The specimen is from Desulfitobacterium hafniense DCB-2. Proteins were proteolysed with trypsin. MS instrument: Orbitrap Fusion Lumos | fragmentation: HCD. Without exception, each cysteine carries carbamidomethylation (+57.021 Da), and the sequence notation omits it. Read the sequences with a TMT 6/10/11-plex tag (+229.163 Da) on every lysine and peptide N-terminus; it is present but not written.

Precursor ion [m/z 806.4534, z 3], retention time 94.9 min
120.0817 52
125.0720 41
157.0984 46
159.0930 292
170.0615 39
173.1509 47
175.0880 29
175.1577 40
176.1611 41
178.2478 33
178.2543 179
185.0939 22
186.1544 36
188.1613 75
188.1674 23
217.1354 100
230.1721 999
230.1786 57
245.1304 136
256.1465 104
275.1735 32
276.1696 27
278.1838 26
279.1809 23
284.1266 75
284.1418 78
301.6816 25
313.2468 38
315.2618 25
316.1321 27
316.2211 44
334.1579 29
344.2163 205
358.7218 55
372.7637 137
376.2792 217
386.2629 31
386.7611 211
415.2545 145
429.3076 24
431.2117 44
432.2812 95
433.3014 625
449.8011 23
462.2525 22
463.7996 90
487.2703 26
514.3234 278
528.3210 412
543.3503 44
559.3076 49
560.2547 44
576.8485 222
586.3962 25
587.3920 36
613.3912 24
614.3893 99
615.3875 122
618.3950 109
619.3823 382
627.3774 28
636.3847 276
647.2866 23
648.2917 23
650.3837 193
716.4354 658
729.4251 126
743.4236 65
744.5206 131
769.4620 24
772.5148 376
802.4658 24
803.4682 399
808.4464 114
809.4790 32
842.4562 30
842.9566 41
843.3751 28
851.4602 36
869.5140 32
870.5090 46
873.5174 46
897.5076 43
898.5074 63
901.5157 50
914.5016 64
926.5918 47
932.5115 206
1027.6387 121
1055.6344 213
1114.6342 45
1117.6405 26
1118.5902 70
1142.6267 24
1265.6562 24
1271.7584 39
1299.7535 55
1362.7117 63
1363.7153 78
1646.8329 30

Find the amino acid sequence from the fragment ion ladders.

Precursor m/z = 806.4534, charge = 3+, neutral mass = 2416.338 Da.

The y ions, taken from the C-terminus, build up from water plus a proton (19.018):
y1 376.2792: +357.2614 = K(+229.16)
y2 433.3014: +57.0222 = G
y3 619.3823: +186.0809 = W
y4 716.4354: +97.0531 = P
y5 803.4682: +87.0328 = S
y6 932.5115: +129.0433 = E
y7 1118.5902: +186.0787 = W
y8 1265.6562: +147.0660 = F
y9 1362.7117: +97.0555 = P
From the final y ion to the full peptide (MH+): 1054.63 = a gap (residues unknown)

Beginning at a proton (1.007), read the b ions from the N-terminus:
b1 344.2163: +343.2090 = N with the terminal +229.16
b2 415.2545: +71.0382 = A
b3 772.5148: +357.2603 = K(+229.16)
b5 926.5918: +154.0770 = a gap that fits G + P (order open)
b6 1055.6344: +129.0426 = E
b8 1299.7535: +244.1191 = a gap that fits F + P, or L/I + M (order open)

Together the steps give NAK{154.0770}EPFWESPWGK, with each open stretch written as its mass.

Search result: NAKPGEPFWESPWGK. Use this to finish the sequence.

PG accounts for the 154.0770 gap (calc. 154.074).
The peptide's calculated mass is 2416.315 Da.

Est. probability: 99%
Peak annotations: [(120.0817, "Imm-F"), (157.0984, "int SP-CO"), (159.0930, "Imm-W"), (185.0939, "int SP"), (217.1354, "int PF-CO"), (230.1721, "whole tag"), (245.1304, "int PF"), (256.1465, "int PW-CO"), (284.1266, "int PGE"), (284.1418, "int PW"), (301.6816, "y3-NH3++"), (316.1321, "int WE"), (316.2211, "a1"), (334.1579, "int FW"), (344.2163, "b1"), (358.7218, "y4++"), (376.2792, "y1"), (386.7611, "b3++"), (415.2545, "b2"), (429.3076, "int AK"), (431.2117, "int PFW"), (433.3014, "y2"), (463.7996, "b5++"), (528.3210, "b6++"), (560.2547, "int EPFW"), (576.8485, "b7++"), (619.3823, "y3"), (647.2866, "int PFWES"), (650.3837, "b8++"), (716.4354, "y4"), (743.4236, "b9++"), (744.5206, "a3"), (772.5148, "b3"), (803.4682, "y5"), (842.4562, "b11-H2O++"), (842.9566, "b11-H2O++ isotope"), (851.4602, "b11++"), (914.5016, "y6-H2O"), (926.5918, "b5"), (932.5115, "y6"), (1027.6387, "a6"), (1055.6344, "b6"), (1118.5902, "y7"), (1265.6562, "y8"), (1271.7584, "a8"), (1299.7535, "b8"), (1362.7117, "y9"), (1363.7153, "y9 isotope")]